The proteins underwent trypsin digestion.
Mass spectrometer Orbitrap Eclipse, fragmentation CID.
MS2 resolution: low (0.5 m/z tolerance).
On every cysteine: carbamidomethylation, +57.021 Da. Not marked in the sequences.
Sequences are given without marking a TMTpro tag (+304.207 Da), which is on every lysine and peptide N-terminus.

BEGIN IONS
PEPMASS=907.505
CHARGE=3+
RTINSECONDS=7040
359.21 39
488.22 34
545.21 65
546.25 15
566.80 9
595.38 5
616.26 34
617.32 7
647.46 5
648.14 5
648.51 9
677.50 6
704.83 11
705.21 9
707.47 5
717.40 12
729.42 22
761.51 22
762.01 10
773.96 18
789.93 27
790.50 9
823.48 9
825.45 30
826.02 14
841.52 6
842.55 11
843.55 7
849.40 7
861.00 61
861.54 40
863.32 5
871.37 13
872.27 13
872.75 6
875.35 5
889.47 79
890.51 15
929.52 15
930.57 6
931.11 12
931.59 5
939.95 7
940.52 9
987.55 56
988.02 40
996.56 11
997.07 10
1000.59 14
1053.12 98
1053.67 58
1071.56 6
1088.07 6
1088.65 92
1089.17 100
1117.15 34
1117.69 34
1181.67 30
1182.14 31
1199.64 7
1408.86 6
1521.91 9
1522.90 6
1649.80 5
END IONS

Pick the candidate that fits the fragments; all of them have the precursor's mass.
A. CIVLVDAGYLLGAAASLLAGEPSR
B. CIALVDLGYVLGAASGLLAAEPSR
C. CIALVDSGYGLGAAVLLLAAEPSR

Candidate A. Looking at matched b and y ions, we get 17 for A, 13 for B and 6 for C.

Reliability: confident, 99%
Fragment annotation: 359.21 = y3, 488.22 = y4, 545.21 = y5, 546.25 = y5 13C, 566.80 = b8 2+, 616.26 = y6, 617.32 = y6 13C, 648.51 = b9 2+ or y14-NH3 2+, 677.50 = b3, 729.42 = y7, 761.51 = b11 2+, 789.93 = b12 2+, 790.50 = b4, 823.48 = y17 2+, 825.45 = b13 2+ or y8-NH3, 842.55 = y8, 843.55 = y8 13C, 861.00 = b14 2+, 889.47 = b5, 890.51 = b5 13C, 929.52 = y9, 930.57 = y9 13C, 931.11 = b16-H2O 2+, 939.95 = b16 2+, 987.55 = b17-H2O 2+, 996.56 = b17 2+, 1000.59 = y10, 1053.12 = b18 2+, 1071.56 = y11, 1088.65 = b19 2+, 1117.15 = b20 2+, 1182.14 = b21 2+, 1199.64 = y13, 1408.86 = b10, 1521.91 = b11, 1522.90 = b11 13C, 1649.80 = b13